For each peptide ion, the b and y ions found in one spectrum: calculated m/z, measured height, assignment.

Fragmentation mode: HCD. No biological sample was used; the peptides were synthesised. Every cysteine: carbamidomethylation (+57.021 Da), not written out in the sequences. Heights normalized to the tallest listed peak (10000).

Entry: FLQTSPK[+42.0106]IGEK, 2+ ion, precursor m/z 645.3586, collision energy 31
147.11[800] y1 | 261.16[3401] b2
276.16[200] y2 | 333.18[3401] y3
357.21[2100] y6^2+ | 389.22[1600] b3
400.73[600] y7^2+ | 446.26[2800] y4
490.27[300] b4 | 515.28[400] y9^2+
577.30[100] b5 | 616.37[800] y5
713.42[10000] y6 | 800.45[6499] y7
901.50[10000] y8 | 1029.56[5200] y9
1142.64[400] y10

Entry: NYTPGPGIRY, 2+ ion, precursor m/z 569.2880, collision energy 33
182.08[200] y1 | 278.11[2800] b2
303.17[400] y5^2+ | 338.18[100] y2
379.16[1200] b3 | 380.21[1600] y7^2+
430.73[500] y8^2+ | 605.34[800] y5
662.36[1200] y6 | 759.41[10000] y7
860.46[2200] y8

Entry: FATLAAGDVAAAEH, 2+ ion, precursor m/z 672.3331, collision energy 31
156.08[7759] y1 | 219.11[5371] b2
285.12[2239] y2 | 320.16[6270] b3
356.16[3433] y3 | 427.19[3582] y4
433.24[895] b4 | 456.21[298] y10^2+
498.23[3582] y5 | 504.28[895] b5
563.28[448] y12^2+ | 575.32[298] b6
597.30[2537] y6 | 712.33[1045] y7
769.35[7017] y8 | 840.38[9551] y9
911.42[10000] y10 | 1024.51[2090] y11
1125.55[1343] y12

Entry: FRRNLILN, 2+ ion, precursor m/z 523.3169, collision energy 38
133.06[9092] y1 | 246.14[3635] y2
287.66[6138] b4^2+ | 304.18[682] b2
344.21[8408] b5^2+ | 400.75[10000] b6^2+
457.29[5684] b7^2+ | 460.28[682] b3
574.32[909] b4 | 687.40[1818] b5
742.46[1364] y6 | 800.49[2273] b6

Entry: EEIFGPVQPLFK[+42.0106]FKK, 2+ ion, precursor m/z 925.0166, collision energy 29
147.11[200] y1 | 259.09[6602] b2
275.21[800] y2 | 372.18[3401] b3
422.28[1100] y3 | 519.24[400] b4
539.33[100] y8^2+ | 576.27[400] b5
592.38[1500] y4 | 637.39[2600] y10^2+
665.90[4199] y11^2+ | 739.45[5298] y5
772.39[200] b7 | 795.97[2100] y13^2+
860.50[200] y14^2+ | 900.45[400] b8
949.59[10000] y7 | 1077.65[1700] y8
1176.71[700] y9 | 1273.77[5498] y10
1330.79[6602] y11 | 1477.86[2800] y12
1590.94[400] y13

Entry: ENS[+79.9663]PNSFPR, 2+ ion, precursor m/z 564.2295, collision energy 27
175.12[1100] y1 | 244.09[1200] b2
272.17[10000] y2 | 359.19[2500] y6^2+
411.09[800] b3 | 419.24[3999] y3
442.69[300] y7^2+ | 499.71[300] y8^2+
620.32[2000] y5 | 717.37[5498] y6
884.37[800] y7

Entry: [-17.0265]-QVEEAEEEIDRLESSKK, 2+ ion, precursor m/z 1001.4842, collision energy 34
147.11[4299] y1 | 211.11[4199] b2
275.21[3201] y2 | 340.15[8101] b3
362.24[2300] y3 | 449.27[5000] y4
469.19[10000] b4 | 540.23[5498] b5
578.31[1200] y5 | 602.83[500] y10^2+
667.35[1801] y11^2+ | 669.27[2100] b6
691.40[1000] y6 | 731.87[900] y12^2+
767.39[2300] y13^2+ | 831.91[800] y14^2+
847.50[5200] y7 | 896.43[1000] y15^2+
962.53[2100] y8 | 1075.61[2000] y9
1204.65[2900] y10 | 1311.57[1300] b11
1333.70[3501] y11 | 1424.65[800] b12
1462.74[2700] y12 | 1533.78[1600] y13
1553.70[2500] b13 | 1640.73[900] b14
1727.76[1100] b15 | 1855.86[700] b16

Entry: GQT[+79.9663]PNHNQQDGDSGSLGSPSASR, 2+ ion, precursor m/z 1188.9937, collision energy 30
175.12[600] y1 | 186.09[100] b2
262.15[400] y2 | 333.19[300] y3
367.10[200] b3 | 420.22[200] y4
517.27[2900] y5 | 578.20[200] b5
604.30[800] y6 | 661.33[1899] y7
715.26[800] b6 | 774.41[700] y8
829.30[500] b7 | 861.44[400] y9
900.40[2800] y18^2+ | 918.46[600] y10
1005.50[3601] y11 | 1005.95[10000] y20^2+
1096.45[300] y21^2+ | 1177.54[3201] y13
1200.44[900] b10 | 1292.57[900] y14
1372.49[500] b12 | 1420.63[400] y15
1548.69[400] y16 | 1662.73[400] y17

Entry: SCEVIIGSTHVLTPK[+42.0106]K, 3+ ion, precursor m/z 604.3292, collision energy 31
147.11[1700] y1 | 248.07[7002] b2
317.22[700] y2 | 377.11[6499] b3
414.27[6499] y3 | 432.77[600] y7^2+
476.18[3401] b4 | 483.29[400] y8^2+
515.32[3301] y4 | 555.32[7100] y10^2+
611.86[10000] y11^2+ | 628.40[2400] y5
668.40[8301] y12^2+ | 717.94[5298] y13^2+
727.47[2200] y6 | 782.46[3501] y14^2+
864.53[1200] y7 | 965.58[400] y8
1052.61[900] y9 | 1109.63[5898] y10
1222.72[2600] y11

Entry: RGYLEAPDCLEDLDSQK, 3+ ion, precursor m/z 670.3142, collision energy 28
147.11[400] y1 | 275.17[300] y2
345.68[200] b6^2+ | 362.20[1400] y3
377.19[300] b3 | 474.24[200] y8^2+
477.23[1600] y4 | 490.28[1100] b4
531.74[500] b9^2+ | 554.25[600] y9^2+
588.28[300] b10^2+ | 590.31[1300] y5
619.32[4399] b5 | 652.80[200] b11^2+
660.29[4199] y11^2+ | 690.36[10000] b6
695.81[700] y12^2+ | 705.34[3899] y6
834.38[6201] y7 | 902.44[2700] b8
947.47[2100] y8 | 1062.47[2700] b9
1107.50[900] y9 | 1175.55[500] b10
1222.53[700] y10 | 1319.58[500] y11

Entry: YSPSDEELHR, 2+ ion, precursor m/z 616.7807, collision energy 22
175.12[100] y1 | 251.10[600] b2
491.73[10000] y8^2+ | 535.25[900] y9^2+
683.35[100] y5 | 798.37[100] y6
885.41[100] y7 | 982.46[800] y8

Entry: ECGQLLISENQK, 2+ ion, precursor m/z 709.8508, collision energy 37
147.11[1134] y1 | 275.17[1959] y2
290.08[2268] b2 | 347.10[515] b3
389.21[4226] y3 | 475.16[825] b4
518.26[1547] y4 | 605.29[10000] y5
718.37[5771] y6 | 831.46[4434] y7
944.54[2783] y8 | 1129.62[1031] y10